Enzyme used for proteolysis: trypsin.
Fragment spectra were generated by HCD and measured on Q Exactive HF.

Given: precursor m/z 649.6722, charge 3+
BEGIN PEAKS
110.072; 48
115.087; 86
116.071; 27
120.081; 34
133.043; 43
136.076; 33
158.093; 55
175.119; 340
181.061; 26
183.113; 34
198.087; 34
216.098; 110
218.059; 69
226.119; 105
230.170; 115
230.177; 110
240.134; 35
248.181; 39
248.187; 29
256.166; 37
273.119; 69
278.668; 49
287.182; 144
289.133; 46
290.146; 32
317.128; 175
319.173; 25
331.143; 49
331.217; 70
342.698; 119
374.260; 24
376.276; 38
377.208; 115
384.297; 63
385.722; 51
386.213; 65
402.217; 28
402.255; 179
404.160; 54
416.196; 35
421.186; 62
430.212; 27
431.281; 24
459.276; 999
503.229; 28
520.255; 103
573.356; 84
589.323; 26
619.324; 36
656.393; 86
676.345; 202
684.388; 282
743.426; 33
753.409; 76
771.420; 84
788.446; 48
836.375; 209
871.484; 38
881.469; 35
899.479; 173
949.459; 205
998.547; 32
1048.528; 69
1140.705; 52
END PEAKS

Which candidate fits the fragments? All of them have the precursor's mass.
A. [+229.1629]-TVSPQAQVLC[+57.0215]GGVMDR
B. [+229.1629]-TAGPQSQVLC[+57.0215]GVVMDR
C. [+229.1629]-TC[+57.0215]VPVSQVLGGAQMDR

B, that is, [+229.1629]-TAGPQSQVLC[+57.0215]GVVMDR. The b and y ions that match come to 5 for A, 16 for B and 4 for C.

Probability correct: 99%
Ions assigned:
imm C(cam): 133.043
y1-NH3: 158.093
y1: 175.119
internal QS-H2O: 198.087
internal QS: 216.098
internal C[+57.0215]G: 218.059
internal PQ: 226.119
tag ion: 230.170
internal GVV: 256.166
y2-NH3: 273.119
y2: 290.146
internal C[+57.0215]GV: 317.128
internal LC[+57.0215]G: 331.143
b1: 331.217
a2: 374.260
b2: 402.255
y3-NH3: 404.160
internal C[+57.0215]GVV: 416.196
y3: 421.186
internal VLC[+57.0215]G: 430.212
a3: 431.281
b3: 459.276
y4-NH3: 503.229
y4: 520.255
y5: 619.324
a5: 656.393
y6: 676.345
b5: 684.388
a6: 743.426
b6-H2O: 753.409
b6: 771.420
y7: 836.375
a7: 871.484
b7-H2O: 881.469
b7: 899.479
y8: 949.459
b8: 998.547
y9: 1048.528